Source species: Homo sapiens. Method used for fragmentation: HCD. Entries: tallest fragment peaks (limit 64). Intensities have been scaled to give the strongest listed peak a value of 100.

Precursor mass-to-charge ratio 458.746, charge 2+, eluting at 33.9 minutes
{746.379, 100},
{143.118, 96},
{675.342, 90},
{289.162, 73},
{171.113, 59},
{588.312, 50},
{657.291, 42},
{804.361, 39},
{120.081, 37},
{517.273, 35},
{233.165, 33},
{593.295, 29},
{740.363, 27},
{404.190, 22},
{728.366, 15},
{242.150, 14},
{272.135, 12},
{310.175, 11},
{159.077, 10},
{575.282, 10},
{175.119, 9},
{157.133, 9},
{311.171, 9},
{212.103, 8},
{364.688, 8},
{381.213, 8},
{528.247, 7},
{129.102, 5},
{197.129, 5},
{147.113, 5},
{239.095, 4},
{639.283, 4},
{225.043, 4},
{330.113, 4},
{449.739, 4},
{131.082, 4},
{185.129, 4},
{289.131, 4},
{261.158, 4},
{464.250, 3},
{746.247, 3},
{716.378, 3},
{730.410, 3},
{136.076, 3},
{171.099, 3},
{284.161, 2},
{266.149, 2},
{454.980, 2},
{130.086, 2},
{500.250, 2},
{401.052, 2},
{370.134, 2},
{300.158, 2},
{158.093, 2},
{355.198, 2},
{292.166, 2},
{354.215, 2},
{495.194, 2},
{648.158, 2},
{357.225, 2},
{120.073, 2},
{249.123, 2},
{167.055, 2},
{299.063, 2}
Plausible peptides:
1. GLASALDNR [very strong]
Modified residues: none
Molecular formula: C37H65N13O14
Measured neutral mass: 915.477 Da
Fragment matches: {"175.12": "y1", "289.16": "y2", "404.19": "y3", "517.27": "y4", "588.31": "y5", "675.34": "y6", "746.38": "y7", "171.11": "b2", "242.15": "b3", "158.09": "y1-NH3", "272.14": "y2-NH3", "500.25": "y4-NH3", "728.37": "y7-H2O", "364.69": "y7-H2O 2+", "311.17": "b4-H2O", "143.12": "a2", "449.74": "p-H2O 2+", "131.08": "internal AS-CO", "157.13": "internal LA-CO", "159.08": "internal AS", "185.13": "internal LA"}